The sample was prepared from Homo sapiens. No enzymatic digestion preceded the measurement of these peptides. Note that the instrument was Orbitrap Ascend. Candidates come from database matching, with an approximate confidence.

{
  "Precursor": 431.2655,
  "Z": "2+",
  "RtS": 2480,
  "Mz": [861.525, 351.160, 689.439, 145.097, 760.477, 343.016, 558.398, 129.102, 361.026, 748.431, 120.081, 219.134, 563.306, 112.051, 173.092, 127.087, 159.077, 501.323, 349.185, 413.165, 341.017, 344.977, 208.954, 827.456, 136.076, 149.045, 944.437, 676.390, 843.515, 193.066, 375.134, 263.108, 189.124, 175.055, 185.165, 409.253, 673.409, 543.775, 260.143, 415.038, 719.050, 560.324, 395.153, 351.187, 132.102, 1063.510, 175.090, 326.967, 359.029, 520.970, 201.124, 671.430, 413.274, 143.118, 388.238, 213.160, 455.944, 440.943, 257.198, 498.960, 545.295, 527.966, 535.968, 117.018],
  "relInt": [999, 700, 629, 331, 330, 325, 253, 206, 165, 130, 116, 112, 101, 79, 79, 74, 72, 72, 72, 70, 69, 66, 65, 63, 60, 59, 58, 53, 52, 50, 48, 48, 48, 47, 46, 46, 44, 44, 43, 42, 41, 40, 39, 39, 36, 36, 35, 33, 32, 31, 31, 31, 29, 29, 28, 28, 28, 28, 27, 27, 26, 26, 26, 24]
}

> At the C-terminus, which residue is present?
L/I, leucine or isoleucine.

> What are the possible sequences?
TAMKKIGL
ID confidence: 0.99

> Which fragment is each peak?
132.10 [y1], 189.12 [y2], 558.40 [y5], 689.44 [y6], 760.48 [y7], 173.09 [b2], 560.32 [b5], 673.41 [b6], 413.27 [y4-NH3], 145.10 [a2], 861.53 [precursor], 388.24 [int. MKK], 501.32 [int. MKKI]

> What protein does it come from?
Unconventional myosin-VI (MYO6, Q9UM54), residues 322 to 329.